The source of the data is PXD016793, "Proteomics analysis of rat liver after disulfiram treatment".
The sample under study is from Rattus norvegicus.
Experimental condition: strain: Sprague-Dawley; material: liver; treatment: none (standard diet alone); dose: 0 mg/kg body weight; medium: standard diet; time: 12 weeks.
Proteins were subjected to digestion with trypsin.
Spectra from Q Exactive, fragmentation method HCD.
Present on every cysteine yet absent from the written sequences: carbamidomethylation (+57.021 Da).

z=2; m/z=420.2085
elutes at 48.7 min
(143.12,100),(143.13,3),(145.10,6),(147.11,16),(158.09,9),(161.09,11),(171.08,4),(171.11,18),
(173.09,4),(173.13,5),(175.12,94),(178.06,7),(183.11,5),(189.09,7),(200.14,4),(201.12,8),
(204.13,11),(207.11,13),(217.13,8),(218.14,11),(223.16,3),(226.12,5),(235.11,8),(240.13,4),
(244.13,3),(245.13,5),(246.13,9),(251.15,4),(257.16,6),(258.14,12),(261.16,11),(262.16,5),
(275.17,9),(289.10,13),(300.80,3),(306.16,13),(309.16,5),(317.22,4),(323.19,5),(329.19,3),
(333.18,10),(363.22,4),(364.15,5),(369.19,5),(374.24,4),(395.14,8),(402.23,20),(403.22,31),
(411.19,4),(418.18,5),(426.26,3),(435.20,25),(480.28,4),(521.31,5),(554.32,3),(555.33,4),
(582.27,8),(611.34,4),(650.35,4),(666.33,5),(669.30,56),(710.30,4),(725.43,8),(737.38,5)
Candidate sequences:
* GISFCQK, 98%
PTMs: only the fixed ones
Elemental formula: C36H58N10O11S
Error: +2.1 ppm
Explained intensity: 38%
Backbone bonds with an ion: 5 of 6
From protein: Glutaminase liver isoform, mitochondrial (Gls2, P28492)
Species: Rattus norvegicus
Measured neutral mass: 838.402 Da
Order not fixed by the main ion series: G1-I2
Peaks accounted for: 143.12 (a2), 147.11 (y1), 171.11 (b2), 240.13 (b3-H2O), 257.16 (y2-H2O), 258.14 (b3), 275.17 (y2), 395.14 (internal SFC), 418.18 (y3-NH3), 435.20 (y3), 582.27 (y4), 669.30 (y5)